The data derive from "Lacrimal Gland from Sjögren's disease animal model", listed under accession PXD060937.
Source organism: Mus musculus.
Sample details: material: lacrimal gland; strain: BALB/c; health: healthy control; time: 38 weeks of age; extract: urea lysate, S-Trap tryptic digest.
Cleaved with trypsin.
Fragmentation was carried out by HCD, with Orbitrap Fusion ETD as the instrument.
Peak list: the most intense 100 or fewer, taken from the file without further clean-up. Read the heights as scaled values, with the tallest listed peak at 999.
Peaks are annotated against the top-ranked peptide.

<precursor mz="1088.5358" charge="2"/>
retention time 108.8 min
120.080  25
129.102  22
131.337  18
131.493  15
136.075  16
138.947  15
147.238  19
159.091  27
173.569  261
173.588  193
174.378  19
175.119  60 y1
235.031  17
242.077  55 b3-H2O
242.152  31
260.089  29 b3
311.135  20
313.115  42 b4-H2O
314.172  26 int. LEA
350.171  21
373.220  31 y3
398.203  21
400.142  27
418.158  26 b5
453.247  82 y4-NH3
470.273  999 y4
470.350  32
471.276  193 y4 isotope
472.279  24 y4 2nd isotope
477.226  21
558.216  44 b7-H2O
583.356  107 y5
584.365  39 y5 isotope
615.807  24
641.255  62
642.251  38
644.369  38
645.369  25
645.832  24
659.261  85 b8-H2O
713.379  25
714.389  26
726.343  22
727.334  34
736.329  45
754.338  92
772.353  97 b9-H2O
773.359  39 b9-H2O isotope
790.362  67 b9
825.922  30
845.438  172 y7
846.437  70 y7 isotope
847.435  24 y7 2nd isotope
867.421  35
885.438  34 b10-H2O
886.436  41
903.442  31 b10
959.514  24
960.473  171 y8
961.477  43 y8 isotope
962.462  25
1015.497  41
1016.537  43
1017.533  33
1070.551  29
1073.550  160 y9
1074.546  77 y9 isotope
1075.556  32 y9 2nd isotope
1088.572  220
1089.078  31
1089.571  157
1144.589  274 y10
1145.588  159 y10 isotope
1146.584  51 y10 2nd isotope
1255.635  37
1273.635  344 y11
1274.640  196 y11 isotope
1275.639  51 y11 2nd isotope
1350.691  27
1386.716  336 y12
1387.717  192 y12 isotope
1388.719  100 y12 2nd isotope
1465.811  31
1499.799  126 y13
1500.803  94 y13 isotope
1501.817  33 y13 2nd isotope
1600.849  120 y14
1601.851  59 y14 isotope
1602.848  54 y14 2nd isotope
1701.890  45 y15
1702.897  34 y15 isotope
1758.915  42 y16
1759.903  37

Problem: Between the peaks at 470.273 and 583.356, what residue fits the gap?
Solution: A difference of 113.083 is observed; it matches leucine or isoleucine (L/I), residue mass 113.084.

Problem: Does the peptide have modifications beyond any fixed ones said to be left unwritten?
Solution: Yes. What should be reported: methylthio (MMTS) blocking on C15.

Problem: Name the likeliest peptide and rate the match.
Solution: DGSASGTTLLEALDC[Methylthio]ILPPTR 0.99

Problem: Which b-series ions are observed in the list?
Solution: b3, b5, b9 and b10.

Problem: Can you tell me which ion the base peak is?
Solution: m/z 470.273 is y4: the last 4 residues (PPTR), charge 1+.